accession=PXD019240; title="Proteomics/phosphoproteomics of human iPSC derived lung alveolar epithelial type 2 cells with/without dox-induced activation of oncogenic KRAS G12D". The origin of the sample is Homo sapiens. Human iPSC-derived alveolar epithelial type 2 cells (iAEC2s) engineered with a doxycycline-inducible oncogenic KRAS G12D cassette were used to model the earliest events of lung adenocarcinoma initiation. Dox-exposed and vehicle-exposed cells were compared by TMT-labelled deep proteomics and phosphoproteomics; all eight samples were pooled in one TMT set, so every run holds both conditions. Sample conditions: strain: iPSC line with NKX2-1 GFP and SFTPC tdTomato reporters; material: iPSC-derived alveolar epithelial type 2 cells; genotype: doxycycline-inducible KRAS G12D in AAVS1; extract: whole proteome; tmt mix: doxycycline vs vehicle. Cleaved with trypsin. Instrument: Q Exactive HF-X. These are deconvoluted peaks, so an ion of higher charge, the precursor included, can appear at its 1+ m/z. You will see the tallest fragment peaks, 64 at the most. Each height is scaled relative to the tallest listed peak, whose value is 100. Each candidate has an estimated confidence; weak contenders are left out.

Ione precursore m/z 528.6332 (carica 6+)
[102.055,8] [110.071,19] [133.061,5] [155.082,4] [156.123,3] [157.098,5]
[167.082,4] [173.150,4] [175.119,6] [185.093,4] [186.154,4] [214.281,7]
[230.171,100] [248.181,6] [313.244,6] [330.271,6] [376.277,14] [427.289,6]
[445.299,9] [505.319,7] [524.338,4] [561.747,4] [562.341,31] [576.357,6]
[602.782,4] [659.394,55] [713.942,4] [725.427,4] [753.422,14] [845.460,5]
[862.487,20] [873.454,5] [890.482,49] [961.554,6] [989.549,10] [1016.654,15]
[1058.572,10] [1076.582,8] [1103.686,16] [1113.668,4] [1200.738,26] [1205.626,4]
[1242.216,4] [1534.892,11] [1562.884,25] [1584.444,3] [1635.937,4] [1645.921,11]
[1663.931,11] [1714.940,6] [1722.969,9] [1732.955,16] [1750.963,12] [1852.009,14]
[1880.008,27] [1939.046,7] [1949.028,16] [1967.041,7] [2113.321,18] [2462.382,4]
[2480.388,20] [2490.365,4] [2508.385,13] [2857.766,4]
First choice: (+229.16)-RTHEHVSEK(+229.16)TSESPSK(+229.16)PGEK(+229.16) (near certain)
PTMs: a TMT 6/10/11-plex tag on the N-terminus, a TMT 6/10/11-plex tag on K9, a TMT 6/10/11-plex tag on K16 and a TMT 6/10/11-plex tag on K20
Formula: C125[13C]16H232N34[15N]4O43
Mass error: +0.1 ppm
Intensity explained: 85%
Backbone bonds with an ion: 16 of 19
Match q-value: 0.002
Protein's organism: Homo sapiens
Order taken from the database: R1-E4
Annotated peaks: 376.277 is y1+, 505.319 is y2+, 562.341 is y3+, 659.394 is y4+, 1016.654 is y5+, 1103.686 is y6+, 1200.738 is y7+, 753.422 is b4+, 890.482 is b5+, 989.549 is b6+, 1076.582 is b7+, 1205.626 is b8+, 1562.884 is b9+, 1663.931 is b10+, 1750.963 is b11+, 1880.008 is b12+, 1967.041 is b13+, 2508.385 is b16+, 873.454 is b5-NH3+, 1058.572 is b7-H2O+, 1645.921 is b10-H2O+, 1732.955 is b11-H2O+, 1949.028 is b13-H2O+, 2490.365 is b16-H2O+, 725.427 is a4+, 862.487 is a5+, 961.554 is a6+, 1534.892 is a9+, 1635.937 is a10+, 1722.969 is a11+, 1852.009 is a12+, 1939.046 is a13+, 2480.388 is a16+, 155.082 is internal-PG, 157.098 is internal-SP-CO, 167.082 is internal-SP-H2O, 185.093 is internal-SP, 427.289 is internal-SK(+229.16)-H2O, 445.299 is internal-SK(+229.16), 102.055 is E immonium, 110.071 is H immonium, 230.171 is whole tag